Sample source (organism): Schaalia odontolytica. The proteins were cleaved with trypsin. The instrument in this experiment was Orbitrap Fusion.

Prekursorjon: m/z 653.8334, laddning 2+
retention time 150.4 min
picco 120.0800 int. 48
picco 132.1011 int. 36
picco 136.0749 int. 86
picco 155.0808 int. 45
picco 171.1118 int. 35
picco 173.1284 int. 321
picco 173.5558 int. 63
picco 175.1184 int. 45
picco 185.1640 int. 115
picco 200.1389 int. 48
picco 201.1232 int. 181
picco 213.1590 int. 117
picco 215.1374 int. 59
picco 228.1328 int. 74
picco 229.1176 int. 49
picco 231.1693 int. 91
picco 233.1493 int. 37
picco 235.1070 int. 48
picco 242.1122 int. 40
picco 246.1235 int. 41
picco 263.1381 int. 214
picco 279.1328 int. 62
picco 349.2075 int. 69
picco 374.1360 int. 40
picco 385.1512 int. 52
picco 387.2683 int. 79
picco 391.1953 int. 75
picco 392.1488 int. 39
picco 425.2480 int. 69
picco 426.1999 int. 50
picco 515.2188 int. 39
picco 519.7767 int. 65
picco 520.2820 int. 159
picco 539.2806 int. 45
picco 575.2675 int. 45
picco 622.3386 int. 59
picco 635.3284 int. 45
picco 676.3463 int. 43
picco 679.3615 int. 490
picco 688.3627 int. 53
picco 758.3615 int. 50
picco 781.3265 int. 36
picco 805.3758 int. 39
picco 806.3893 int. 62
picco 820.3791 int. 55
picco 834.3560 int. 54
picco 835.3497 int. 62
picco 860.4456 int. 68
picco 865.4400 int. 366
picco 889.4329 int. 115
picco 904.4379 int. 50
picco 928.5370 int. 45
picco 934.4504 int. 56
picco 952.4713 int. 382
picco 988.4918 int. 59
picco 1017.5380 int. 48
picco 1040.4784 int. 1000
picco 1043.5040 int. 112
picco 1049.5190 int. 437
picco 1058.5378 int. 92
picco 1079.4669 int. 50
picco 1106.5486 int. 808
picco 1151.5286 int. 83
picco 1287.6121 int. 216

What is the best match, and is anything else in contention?
SIGPSWGSSVTTK
Probability: 99%

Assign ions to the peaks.
155.08,int(GP)
171.11,int(IG)
173.13,a2
201.12,b2
242.11,int(GPS)
349.21,y3
622.34,y6
679.36,y7
865.44,y8
952.47,y9
1049.52,y10
1106.55,y11